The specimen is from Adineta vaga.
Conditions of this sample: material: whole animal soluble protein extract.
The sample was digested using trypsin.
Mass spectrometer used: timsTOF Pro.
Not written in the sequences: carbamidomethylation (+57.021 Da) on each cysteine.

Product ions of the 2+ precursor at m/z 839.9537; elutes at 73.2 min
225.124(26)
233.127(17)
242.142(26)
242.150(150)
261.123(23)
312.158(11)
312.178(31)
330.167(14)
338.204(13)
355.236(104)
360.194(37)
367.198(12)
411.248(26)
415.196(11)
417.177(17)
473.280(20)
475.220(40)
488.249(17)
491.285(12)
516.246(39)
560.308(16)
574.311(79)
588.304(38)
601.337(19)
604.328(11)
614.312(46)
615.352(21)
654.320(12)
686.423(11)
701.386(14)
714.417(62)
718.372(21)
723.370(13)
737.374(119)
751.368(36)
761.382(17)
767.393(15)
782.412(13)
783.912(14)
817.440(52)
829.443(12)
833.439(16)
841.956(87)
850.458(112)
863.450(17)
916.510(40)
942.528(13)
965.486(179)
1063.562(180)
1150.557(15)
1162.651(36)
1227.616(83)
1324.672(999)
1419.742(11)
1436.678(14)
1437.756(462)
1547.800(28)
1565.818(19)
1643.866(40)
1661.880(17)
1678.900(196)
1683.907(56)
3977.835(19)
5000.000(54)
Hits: {"LQLPYVDLYYVHR": "99%"}
Mods: none; Calculated monoisotopic mass: 1677.8879 Da; Mass error: +3.0 ppm; Observed mass: 1677.893 Da; Residues whose order the peaks leave open: H12-R13
Peak labels: 312.18: y2 | 411.25: y3 | 574.31: y4 | 737.37: y5 | 850.46: y6 | 965.49: y7 | 1227.62: y9 | 614.31: y9++ | 1324.67: y10 | 1437.76: y11 | 1565.82: y12 | 242.15: b2 | 355.24: b3 | 615.35: b5 | 714.42: b6 | 829.44: b7 | 942.53: b8 | 833.44: y6-NH3 | 654.32: y10-NH3++ | 1419.74: y11-H2O | 1547.80: y12-H2O | 225.12: b2-NH3 | 338.20: b3-NH3 | 686.42: a6 | 1678.90: precursor | 233.13: int PY-CO | 261.12: int PY | 360.19: int PYV | 473.28: int LPYV | 475.22: int PYVD | 588.30: int PYVDL | 751.37: int PYVDLY